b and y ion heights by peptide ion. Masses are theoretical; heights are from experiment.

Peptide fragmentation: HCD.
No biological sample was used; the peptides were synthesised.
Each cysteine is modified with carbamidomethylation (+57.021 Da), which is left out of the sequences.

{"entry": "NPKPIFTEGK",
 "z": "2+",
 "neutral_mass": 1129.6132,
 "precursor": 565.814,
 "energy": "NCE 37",
 "peaks": [[147.113,11,"y1"],[204.134,40,"y2"],[212.103,8,"b2"],[333.177,11,"y3"],[340.198,6,"b3"],[396.219,6,"y7++"],[434.225,27,"y4"],[437.251,1,"b4"],[460.266,7,"y8++"],[508.792,4,"y9++"],[550.335,3,"b5"],[581.293,33,"y5"],[694.377,9,"y6"],[697.403,3,"b6"],[791.430,100,"y7"],[798.451,2,"b7"],[919.525,8,"y8"],[927.493,1,"b8"],[1016.578,2,"y9"]]}

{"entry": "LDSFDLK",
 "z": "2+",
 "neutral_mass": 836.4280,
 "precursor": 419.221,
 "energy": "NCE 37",
 "peaks": [[147.113,70,"y1"],[229.118,29,"b2"],[260.197,100,"y2"],[316.150,3,"b3"],[375.224,31,"y3"],[463.219,2,"b4"],[522.292,12,"y4"],[578.246,3,"b5"],[609.324,27,"y5"],[724.351,26,"y6"]]}

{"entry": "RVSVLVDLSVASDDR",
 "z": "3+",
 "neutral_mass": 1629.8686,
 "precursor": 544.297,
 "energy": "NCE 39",
 "peaks": [[175.119,100,"y1"],[290.146,39,"y2"],[327.719,4,"b6++"],[343.209,3,"b3"],[405.173,6,"y3"],[442.277,16,"b4"],[492.205,18,"y4"],[534.824,3,"b10++"],[555.361,43,"b5"],[563.242,45,"y5"],[654.430,14,"b6"],[662.310,18,"y6"],[749.342,20,"y7"],[769.457,66,"b7"],[862.427,5,"y8"],[882.541,7,"b8"],[969.573,6,"b9"],[977.453,4,"y9"]]}

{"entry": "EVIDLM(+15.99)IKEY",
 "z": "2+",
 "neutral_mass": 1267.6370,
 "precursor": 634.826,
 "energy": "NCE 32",
 "peaks": [[182.081,42,"y1"],[229.118,100,"b2"],[311.124,6,"y2"],[342.202,11,"b3"],[406.715,6,"y6++"],[439.219,91,"y3"],[457.229,8,"b4"],[520.770,6,"y8++"],[552.303,42,"y4"],[699.338,51,"y5"],[812.422,30,"y6"],[927.449,64,"y7"],[1040.533,41,"y8"]]}

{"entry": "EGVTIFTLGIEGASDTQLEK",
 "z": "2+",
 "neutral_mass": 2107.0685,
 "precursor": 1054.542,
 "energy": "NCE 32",
 "peaks": [[147.113,15,"y1"],[187.071,16,"b2"],[286.140,21,"b3"],[387.187,34,"b4"],[389.239,18,"y3"],[500.271,13,"b5"],[517.298,17,"y4"],[618.346,46,"y5"],[733.373,10,"y6"],[820.405,29,"y7"],[891.442,12,"y8"],[948.463,62,"y9"],[1077.506,64,"y10"],[1190.590,23,"y11"],[1247.611,100,"y12"],[1360.695,33,"y13"],[1461.743,48,"y14"],[1591.785,9,"b16"],[1608.812,38,"y15"]]}

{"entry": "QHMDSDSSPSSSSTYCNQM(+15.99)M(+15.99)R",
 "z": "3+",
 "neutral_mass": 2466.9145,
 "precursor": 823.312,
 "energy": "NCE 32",
 "peaks": [[175.119,14,"y1"],[266.125,13,"b2"],[322.154,17,"y2"],[356.149,4,"y5++"],[357.629,4,"b6++"],[397.165,11,"b3"],[436.165,13,"y6++"],[469.190,24,"y3"],[512.192,4,"b4"],[517.696,11,"y7++"],[536.704,7,"b10++"],[597.248,20,"y4"],[599.224,7,"b5"],[711.291,48,"y5"],[714.251,11,"b6"],[790.811,10,"y13++"],[801.283,15,"b7"],[871.322,100,"y6"],[888.315,67,"b8"],[1034.385,33,"y7"],[1036.385,12,"y18++"],[1135.433,21,"y8"],[1159.432,14,"b11"],[1222.465,15,"y9"],[1309.497,9,"y10"],[1483.561,4,"y12"]]}

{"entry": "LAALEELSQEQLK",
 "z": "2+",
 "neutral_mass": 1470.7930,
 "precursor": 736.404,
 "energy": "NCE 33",
 "peaks": [[147.113,15,"y1"],[185.128,94,"b2"],[256.166,100,"b3"],[260.197,9,"y2"],[369.250,7,"b4"],[388.255,12,"y3"],[498.292,5,"b5"],[517.298,21,"y4"],[627.335,10,"b6"],[645.357,14,"y5"],[732.389,61,"y6"],[827.451,2,"b8"],[845.473,39,"y7"],[974.515,41,"y8"],[1103.558,54,"y9"],[1216.642,19,"y10"],[1287.679,17,"y11"],[1358.716,4,"y12"]]}